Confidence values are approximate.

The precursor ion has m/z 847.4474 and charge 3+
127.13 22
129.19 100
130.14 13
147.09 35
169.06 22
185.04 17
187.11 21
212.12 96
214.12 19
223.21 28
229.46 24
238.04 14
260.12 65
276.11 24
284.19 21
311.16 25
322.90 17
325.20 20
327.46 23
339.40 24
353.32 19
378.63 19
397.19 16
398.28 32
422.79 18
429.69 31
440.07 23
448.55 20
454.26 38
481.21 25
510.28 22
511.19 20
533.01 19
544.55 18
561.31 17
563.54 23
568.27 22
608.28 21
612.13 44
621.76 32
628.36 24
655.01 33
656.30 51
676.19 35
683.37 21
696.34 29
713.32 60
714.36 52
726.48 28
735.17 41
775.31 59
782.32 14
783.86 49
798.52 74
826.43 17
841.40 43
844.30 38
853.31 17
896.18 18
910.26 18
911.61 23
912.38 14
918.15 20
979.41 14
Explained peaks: 147.09 [y1], 260.12 [y2], 656.30 [y6], 713.32 [y7], 841.40 [y8], 628.36 [y12++], 735.17 [y14++], 783.86 [y15++], 798.52 [y23+++], 276.11 [b2], 561.31 [b5], 676.19 [b6], 775.31 [b7], 696.34 [y7-NH3], 844.30 [b8-H2O]
Ranked matches:
- M[Oxidation]KGEVDVSLPNVEGDLKGPALDIK - 0.99
Elemental formula: C110H186N28O38S; Calculated mass: 2539.3204 Da; Precursor mass error: +0.0 ppm; Backbone bonds with an ion: 13 of 23; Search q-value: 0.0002; Residues whose order the peaks leave open: G3-V5, S8-L9, N11-V12, E13-L16, P19-D22

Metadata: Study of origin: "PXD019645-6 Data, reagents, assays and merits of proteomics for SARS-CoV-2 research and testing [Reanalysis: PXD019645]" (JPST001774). Cell line lysates digested to peptides, analysed on an Orbitrap Fusion Lumos; includes stable isotope labelled and PRM assays; these runs are reprocessed search results. The sample was digested using trypsin. Tandem mass spectra were obtained on Orbitrap Fusion Lumos. Low-resolution MS/MS; allow 0.5 m/z on fragment masses.